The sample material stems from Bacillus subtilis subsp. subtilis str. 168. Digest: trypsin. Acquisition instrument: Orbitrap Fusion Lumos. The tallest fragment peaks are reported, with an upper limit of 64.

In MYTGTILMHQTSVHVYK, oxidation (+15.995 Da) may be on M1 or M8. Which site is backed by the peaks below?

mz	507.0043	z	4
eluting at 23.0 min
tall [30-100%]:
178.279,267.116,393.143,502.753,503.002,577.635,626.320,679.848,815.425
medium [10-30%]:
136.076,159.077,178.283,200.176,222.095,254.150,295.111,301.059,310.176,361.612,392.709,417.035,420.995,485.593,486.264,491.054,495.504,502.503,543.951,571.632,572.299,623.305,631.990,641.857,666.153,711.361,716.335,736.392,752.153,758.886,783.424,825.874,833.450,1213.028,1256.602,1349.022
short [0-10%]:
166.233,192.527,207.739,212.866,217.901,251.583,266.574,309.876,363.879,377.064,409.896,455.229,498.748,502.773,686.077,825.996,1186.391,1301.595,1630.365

Modification at M8 explains y15+++ at 577.635, y16+++ at 631.990 and y11++ at 679.848; modification at M1 does not. The site of modification is M8; the peptide is MYTGTILM(+15.99)HQTSVHVYK.

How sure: 0.99
Fragment assignments: 136.08 is Y immonium; 267.12 is a2; 295.11 is b2; 310.18 is y2; 502.50 is precursor-H2O++++; 502.75 is precursor-NH3++++; 503.00 is precursor-NH3++++ iso1; 543.95 is y14+++; 577.64 is y15+++; 623.31 is y10++; 631.99 is y16+++; 679.85 is y11++; 736.39 is y12++; 783.42 is y14-CH4SO++; 815.43 is y14++; 833.45 is y7